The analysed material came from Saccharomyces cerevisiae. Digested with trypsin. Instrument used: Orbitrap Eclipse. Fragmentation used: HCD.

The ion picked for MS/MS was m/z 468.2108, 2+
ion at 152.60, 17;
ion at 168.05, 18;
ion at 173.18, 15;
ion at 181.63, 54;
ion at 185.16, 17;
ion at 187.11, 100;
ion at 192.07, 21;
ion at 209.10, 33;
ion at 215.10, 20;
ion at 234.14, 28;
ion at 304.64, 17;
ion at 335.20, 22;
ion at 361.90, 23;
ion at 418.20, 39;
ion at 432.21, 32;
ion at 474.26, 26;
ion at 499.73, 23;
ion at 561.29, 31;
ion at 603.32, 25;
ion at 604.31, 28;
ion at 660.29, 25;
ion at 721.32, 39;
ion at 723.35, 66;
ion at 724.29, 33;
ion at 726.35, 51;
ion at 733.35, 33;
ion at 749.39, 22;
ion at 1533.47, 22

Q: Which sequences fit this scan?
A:
1. DVC(cam)PETSK [near certain]

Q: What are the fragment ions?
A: a2 = 187.11, b2 = 215.10, y2 = 234.14, y3 = 335.20, y5 = 561.29, y6 = 721.32

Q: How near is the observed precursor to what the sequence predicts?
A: The expected m/z is 468.2106, making the error +0.5 ppm.